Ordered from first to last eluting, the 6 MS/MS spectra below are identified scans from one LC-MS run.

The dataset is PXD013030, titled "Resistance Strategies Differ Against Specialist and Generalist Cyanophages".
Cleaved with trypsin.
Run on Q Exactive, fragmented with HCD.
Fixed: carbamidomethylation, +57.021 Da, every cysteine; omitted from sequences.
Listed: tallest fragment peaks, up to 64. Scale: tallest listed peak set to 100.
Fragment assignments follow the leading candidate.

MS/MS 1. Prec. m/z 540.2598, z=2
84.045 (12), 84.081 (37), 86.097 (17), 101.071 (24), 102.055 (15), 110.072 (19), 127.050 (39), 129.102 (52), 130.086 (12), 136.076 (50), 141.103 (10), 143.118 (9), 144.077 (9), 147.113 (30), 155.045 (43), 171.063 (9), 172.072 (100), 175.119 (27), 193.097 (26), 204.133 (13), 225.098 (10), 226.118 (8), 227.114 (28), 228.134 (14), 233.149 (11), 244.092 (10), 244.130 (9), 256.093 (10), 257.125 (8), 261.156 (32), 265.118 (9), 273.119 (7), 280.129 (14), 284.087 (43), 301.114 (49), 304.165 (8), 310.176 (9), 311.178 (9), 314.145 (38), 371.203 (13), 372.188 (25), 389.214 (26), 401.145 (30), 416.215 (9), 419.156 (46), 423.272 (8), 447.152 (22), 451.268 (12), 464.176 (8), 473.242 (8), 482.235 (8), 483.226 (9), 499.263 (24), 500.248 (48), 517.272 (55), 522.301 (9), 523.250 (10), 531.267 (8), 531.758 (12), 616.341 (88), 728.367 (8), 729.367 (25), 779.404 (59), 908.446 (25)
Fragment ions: 147.113 [y1+ +K]; 261.156 [y2+ +N]; 389.214 [y3+ +Q]; 517.272 [y4+ +Q]; 616.341 [y5+ +V]; 779.404 [y6+ +Y]; 908.446 [y7+ +E]; 172.072 [b2+ +GN]; 301.114 [b3+ +E]; 464.176 [b4+ +Y]; 129.102 [y1-H2O+]; 130.086 [y1-NH3+]; 244.130 [y2-NH3+]; 371.203 [y3-H2O+]; 372.188 [y3-NH3+]; 499.263 [y4-H2O+]; 500.248 [y4-NH3+]; 155.045 [b2-NH3+]; 284.087 [b3-NH3+]; 447.152 [b4-NH3+]; 144.077 [a2+]; 273.119 [a3+]; 228.134 [VQ internal]; 244.092 [NE internal]; 257.125 [QQ internal]; 84.045 [immonium E-H2O]; 84.081 [immonium K-NH3]; 101.071 [immonium Q]; 102.055 [immonium E]; 136.076 [immonium Y]
Proposed peptide: GNEYVQQNK
Confidence: confident, 99%
Residues the ladder does not order: G1-N2

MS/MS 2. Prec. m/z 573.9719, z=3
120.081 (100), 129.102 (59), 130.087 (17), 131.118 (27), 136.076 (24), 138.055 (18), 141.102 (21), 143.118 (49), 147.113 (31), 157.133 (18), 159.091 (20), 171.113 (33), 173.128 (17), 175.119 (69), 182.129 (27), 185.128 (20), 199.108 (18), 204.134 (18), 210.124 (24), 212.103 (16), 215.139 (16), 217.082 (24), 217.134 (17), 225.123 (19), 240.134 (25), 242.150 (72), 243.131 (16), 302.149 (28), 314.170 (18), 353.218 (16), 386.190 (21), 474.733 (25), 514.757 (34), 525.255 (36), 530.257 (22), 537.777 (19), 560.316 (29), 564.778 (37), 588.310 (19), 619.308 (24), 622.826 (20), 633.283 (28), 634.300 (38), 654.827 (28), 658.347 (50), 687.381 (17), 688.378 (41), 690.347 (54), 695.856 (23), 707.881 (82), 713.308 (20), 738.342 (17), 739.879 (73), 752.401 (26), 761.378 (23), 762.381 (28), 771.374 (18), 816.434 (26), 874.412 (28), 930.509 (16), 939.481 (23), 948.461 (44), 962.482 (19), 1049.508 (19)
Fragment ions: 175.119 [y1+ +R]; 537.777 [y10++]; 619.308 [y11++ +Y]; 654.827 [y12++ +A]; 690.347 [y13++ +A]; 739.879 [y14++ +V]; 242.150 [b2+ +LQ]; 1049.508 [b10+]; 302.149 [y3-NH3+]; 622.826 [y12-CH4SO++]; 658.347 [y13-CH4SO++]; 707.881 [y14-CH4SO++]; 225.123 [b2-NH3+]; 136.076 [immonium Y]
Proposed peptide: LQVAAYGAM[Oxidation]QVRPGSR
Confidence: fairly confident, 90%
Residues the ladder does not order: L1-Q2, G7-Q10, V11-S15

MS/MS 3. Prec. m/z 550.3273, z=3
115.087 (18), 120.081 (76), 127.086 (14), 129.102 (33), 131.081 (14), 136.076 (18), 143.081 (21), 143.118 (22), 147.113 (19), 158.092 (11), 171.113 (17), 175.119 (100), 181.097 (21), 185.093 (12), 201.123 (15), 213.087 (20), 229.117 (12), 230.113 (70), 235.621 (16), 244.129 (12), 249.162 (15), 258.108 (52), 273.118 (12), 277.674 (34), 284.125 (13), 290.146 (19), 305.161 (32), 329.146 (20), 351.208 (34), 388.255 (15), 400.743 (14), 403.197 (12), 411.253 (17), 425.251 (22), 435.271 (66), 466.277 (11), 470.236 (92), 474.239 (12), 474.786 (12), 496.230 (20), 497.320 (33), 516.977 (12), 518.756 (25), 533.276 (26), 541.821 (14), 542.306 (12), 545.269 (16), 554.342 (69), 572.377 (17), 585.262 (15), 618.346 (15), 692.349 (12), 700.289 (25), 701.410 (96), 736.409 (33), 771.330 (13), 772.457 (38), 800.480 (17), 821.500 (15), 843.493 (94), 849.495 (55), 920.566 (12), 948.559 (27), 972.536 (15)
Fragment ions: 175.119 [y1+ +R]; 497.320 [y4+ +PKP]; 249.162 [y4++]; 554.342 [y5+ +G]; 277.674 [y5++]; 701.410 [y6+ +F]; 351.208 [y6++]; 800.480 [y7+ +V]; 400.743 [y7++]; 736.409 [b8+]; 849.495 [b9+ +I]; 425.251 [b9++]; 948.559 [b10+ +V]; 474.786 [b10++]; 158.092 [y1-NH3+]; 181.097 [b2-H2O+]; 171.113 [a2+]; 821.500 [a9+]; 920.566 [a10+]; 120.081 [immonium F]
Proposed peptide: TPLRPGGGIVFGPKPR
Confidence: fairly confident, 90%
Residues the ladder does not order: T1-G8, P13-P15

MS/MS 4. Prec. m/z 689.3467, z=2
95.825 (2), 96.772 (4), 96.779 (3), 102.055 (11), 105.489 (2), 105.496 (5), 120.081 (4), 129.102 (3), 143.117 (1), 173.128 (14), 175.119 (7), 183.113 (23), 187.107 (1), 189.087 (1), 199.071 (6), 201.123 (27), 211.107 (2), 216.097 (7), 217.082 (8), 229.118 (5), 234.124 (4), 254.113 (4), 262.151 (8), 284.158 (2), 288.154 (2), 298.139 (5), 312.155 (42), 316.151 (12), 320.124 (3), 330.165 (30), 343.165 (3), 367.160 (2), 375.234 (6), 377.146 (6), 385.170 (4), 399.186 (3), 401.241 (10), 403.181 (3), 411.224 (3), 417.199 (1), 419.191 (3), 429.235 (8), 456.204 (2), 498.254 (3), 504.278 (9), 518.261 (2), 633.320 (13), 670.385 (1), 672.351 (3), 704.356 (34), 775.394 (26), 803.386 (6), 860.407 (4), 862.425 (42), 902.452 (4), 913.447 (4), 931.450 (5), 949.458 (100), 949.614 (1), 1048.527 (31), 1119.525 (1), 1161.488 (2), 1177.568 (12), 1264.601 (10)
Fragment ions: 175.119 [y1+ +R]; 262.151 [y2+ +S]; 375.234 [y3+ +L]; 504.278 [y4+ +E]; 633.320 [y5+ +E]; 704.356 [y6+ +A]; 775.394 [y7+ +A]; 862.425 [y8+ +S]; 949.458 [y9+ +S]; 1048.527 [y10+ +V]; 1177.568 [y11+ +E]; 1264.601 [y12+ +S]; 201.123 [b2+ +LS]; 330.165 [b3+ +E]; 429.235 [b4+ +V]; 931.450 [y9-H2O+]; 183.113 [b2-H2O+]; 312.155 [b3-H2O+]; 411.224 [b4-H2O+]; 498.254 [b5-H2O+]; 173.128 [a2+]; 401.241 [a4+]; 187.107 [VS internal]; 189.087 [SE-CO internal]; 199.071 [SE-H2O internal]; 211.107 [EV-H2O internal]; 217.082 [SE internal]; 229.118 [EV internal]; 298.139 [SEV-H2O internal]; 316.151 [SEV internal]; 403.181 [SEVS internal]; 102.055 [immonium E]
Proposed peptide: LSEVSSAAEELSR
Confidence: confident, 99%
Residues the ladder does not order: none

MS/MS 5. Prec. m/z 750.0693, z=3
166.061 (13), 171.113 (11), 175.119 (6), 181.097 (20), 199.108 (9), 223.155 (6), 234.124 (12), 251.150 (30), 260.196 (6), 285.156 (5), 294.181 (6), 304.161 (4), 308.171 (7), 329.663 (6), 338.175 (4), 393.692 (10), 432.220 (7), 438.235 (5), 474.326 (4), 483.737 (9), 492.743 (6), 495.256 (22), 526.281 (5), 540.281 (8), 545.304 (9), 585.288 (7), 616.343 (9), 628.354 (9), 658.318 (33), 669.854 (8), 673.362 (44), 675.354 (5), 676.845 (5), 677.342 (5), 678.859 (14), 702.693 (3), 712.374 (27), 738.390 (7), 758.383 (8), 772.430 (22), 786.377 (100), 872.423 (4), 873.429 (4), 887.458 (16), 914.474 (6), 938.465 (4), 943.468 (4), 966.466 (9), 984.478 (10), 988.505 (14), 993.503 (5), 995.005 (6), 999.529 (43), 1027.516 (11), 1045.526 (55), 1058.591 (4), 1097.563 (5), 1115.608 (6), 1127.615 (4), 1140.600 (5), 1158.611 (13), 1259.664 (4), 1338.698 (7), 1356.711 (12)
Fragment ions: 260.196 [y2+ +IK]; 474.326 [y4+ +TL]; 628.354 [y11++]; 914.474 [y16++]; 999.529 [y18++ +GL]; 712.374 [y19+++ +H]; 251.150 [b2+ +IH]; 308.171 [b3+ +G]; 993.503 [b9+]; 938.465 [b17++]; 995.005 [b18++ +L]; 223.155 [a2+]
Proposed peptide: IHGLEQSLDQGPLDRDTLIK
Confidence: fairly confident, 90%
Residues the ladder does not order: E5-D9, Q10-D16, I19-K20

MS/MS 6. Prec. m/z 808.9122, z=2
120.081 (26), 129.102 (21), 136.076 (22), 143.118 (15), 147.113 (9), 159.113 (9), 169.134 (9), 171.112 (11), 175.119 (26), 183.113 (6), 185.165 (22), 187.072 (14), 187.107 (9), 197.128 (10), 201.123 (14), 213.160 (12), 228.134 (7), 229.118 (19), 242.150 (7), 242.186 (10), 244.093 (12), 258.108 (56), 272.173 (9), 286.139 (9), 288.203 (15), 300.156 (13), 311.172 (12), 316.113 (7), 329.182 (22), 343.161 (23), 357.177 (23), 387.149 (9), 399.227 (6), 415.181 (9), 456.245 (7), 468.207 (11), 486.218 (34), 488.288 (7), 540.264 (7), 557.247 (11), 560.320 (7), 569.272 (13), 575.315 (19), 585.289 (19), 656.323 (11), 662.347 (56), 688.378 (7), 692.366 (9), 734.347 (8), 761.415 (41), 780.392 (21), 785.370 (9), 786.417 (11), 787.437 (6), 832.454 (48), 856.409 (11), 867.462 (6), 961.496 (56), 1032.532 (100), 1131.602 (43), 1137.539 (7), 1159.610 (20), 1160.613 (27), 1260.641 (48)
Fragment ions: 175.119 [y1+ +R]; 288.203 [y2+ +L]; 488.288 [y4+ +AE]; 575.315 [y5+ +S]; 662.347 [y6+ +S]; 761.415 [y7+ +V]; 832.454 [y8+ +A]; 961.496 [y9+ +E]; 1032.532 [y10+ +A]; 1131.602 [y11+ +V]; 1260.641 [y12+ +E]; 187.072 [b2+ +AD]; 258.108 [b3+ +A]; 357.177 [b4+ +V]; 486.218 [b5+ +E]; 585.289 [b6+ +V]; 656.323 [b7+ +A]; 785.370 [b8+ +E]; 856.409 [b9+ +A]; 468.207 [b5-H2O+]; 329.182 [a4+]; 143.118 [AV-CO internal]; 159.113 [VS-CO internal]; 171.112 [AV internal]; 187.107 [VS internal]; 201.123 [VE-CO internal]; 229.118 [VE internal]; 286.139 [DAV internal]; 300.156 [AVE internal]; 399.227 [AVEV internal]; 415.181 [DAVE internal]
Proposed peptide: ADAVEVAEAVSSAELR
Confidence: confident, 99%
Residues the ladder does not order: A1-D2, A13-E14